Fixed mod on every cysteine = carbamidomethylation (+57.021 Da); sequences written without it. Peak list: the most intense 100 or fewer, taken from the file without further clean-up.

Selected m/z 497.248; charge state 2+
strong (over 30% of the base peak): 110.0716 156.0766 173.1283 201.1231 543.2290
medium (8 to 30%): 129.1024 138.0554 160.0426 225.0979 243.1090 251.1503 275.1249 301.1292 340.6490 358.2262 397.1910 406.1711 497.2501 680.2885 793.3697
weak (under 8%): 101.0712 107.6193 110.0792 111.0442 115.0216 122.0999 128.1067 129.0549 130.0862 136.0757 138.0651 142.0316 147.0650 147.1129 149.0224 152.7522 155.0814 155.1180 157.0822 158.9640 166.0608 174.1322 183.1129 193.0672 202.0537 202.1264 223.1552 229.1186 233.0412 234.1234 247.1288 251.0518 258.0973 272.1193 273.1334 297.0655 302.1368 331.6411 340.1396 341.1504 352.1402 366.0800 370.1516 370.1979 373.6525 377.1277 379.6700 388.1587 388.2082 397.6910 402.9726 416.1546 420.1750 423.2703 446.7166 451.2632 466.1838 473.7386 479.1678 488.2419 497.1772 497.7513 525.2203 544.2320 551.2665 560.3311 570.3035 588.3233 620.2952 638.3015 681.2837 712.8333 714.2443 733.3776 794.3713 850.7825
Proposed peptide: TVLHHYSH
Certainty: 0.99
Also possible: -
PTMs: none
Molecular formula: C45H64N14O12
Matched intensity: 71%
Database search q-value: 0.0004
Precursor neutral mass: 992.481 Da
Specificity: one end was not made by the enzyme
Assignments: 110.0716 imm(H); 136.0757 imm(Y); 138.0651 y1-H2O; 156.0766 y1; 173.1283 a2; 174.1322 a2 13C; 183.1129 b2-H2O; 201.1231 b2; 202.1264 b2 13C; 223.1552 LH-CO internal; 225.0979 y2-H2O; 243.1090 y2; 247.1288 HH-CO internal; 251.1503 LH internal; 272.1193 y4^2; 273.1334 HY-CO internal; 275.1249 HH internal; 301.1292 HY internal; 331.6411 y5-H2O^2; 340.6490 y5^2; 341.1504 y5^2 13C; 388.1587 y3-H2O; 388.2082 LHH internal; 397.1910 y6^2; 397.6910 y6^2 13C; 406.1711 y3; 423.2703 a4; 446.7166 y7^2; 451.2632 b4; 488.2419 precursor-H2O^2; 497.2501 precursor^2; 497.7513 precursor^2 13C; 525.2203 y4-H2O; 543.2290 y4; 544.2320 y4 13C; 560.3311 a5; 570.3035 b5-H2O; 588.3233 b5; 680.2885 y5; 733.3776 b6-H2O; 793.3697 y6; 794.3713 y6 13C

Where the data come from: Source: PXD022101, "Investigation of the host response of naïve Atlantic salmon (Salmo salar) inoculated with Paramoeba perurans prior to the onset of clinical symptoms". Organism of origin: Salmo salar. Recorded for this sample: material: blood serum. The digesting enzyme was trypsin. Spectra were acquired by HCD fragmentation; the instrument was Q Exactive.